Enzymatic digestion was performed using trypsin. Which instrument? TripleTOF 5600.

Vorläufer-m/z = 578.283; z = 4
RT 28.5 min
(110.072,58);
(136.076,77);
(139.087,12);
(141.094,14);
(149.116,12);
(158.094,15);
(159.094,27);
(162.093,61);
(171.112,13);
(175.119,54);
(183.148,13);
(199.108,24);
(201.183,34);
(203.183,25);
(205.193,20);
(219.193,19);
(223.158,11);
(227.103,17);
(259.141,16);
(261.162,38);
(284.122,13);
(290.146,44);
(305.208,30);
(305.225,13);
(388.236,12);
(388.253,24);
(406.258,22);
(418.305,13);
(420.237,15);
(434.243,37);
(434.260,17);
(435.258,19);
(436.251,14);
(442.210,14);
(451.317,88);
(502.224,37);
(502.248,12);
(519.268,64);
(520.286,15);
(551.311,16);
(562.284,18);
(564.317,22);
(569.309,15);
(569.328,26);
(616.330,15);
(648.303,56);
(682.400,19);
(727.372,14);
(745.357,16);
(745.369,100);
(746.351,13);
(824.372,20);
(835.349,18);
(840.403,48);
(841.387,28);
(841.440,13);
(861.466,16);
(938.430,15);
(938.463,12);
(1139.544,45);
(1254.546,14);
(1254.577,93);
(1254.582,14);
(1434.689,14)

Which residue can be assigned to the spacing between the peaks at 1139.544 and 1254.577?
That is a gap of 115.033, so it matches aspartate (D) (residue mass 115.027).

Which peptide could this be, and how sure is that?
(+304.21)-DRGPMYDDPTLPEGWTR
Certainty: 99%

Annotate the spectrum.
{"1254.577": "b(8)", "136.076": "immonium Y", "519.268": "y(4)", "648.303": "y(5)", "175.119": "y(1)", "1139.544": "b(7)", "159.094": "immonium W", "861.466": "b(5)", "259.141": "y(2)-17", "745.357": "y(6)", "158.094": "y(1)-17", "420.237": "b(1)", "616.330": "b(3)-17", "1434.689": "b(10)-18", "284.122": "int. PEG", "502.248": "y(4)-17"}

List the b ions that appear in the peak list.
b1, b5, b7 and b8.

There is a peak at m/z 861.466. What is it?
That's b(5) at m/z 861.466, in other words the first 5 residues (DRGPM), charge 1+.